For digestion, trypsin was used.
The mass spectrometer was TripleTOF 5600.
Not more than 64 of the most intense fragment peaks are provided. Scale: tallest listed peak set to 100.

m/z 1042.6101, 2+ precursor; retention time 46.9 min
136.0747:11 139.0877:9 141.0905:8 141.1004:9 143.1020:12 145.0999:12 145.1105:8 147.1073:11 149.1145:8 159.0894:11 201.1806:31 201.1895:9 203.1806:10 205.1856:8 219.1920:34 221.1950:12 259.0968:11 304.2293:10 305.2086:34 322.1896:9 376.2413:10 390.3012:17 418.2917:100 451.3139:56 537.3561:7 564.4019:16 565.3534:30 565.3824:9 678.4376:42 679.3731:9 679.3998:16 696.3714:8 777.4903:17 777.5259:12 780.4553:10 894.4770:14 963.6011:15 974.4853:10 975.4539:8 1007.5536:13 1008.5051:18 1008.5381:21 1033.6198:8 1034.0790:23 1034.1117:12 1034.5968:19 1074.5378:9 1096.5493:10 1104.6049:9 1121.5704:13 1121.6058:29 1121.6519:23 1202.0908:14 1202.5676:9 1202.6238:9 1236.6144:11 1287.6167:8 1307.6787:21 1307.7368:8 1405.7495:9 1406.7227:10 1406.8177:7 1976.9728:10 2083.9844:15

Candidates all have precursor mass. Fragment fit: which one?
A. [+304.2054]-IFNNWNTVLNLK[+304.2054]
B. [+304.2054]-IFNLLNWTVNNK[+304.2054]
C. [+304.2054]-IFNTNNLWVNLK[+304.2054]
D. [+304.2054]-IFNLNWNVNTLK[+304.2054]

Choose C, [+304.2054]-IFNTNNLWVNLK[+304.2054]. The b and y ion matches total 5 for A, 4 for B, 10 for C and 4 for D.

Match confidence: confident
Assignments: 451.3139 = y1; 564.4019 = y2; 678.4376 = y3; 777.5259 = y4; 963.6011 = y5; 418.2917 = b1; 565.3534 = b2; 679.3998 = b3; 780.4553 = b4; 894.4770 = b5; 1008.5381 = b6; 1121.6058 = b7; 1307.6787 = b8; 1104.6049 = b7-NH3; 390.3012 = a1; 537.3561 = a2; 1033.6198 = precursor-H2O(2+); 1034.1117 = precursor-NH3(2+); 159.0894 = immonium W; 305.2086 = tag ion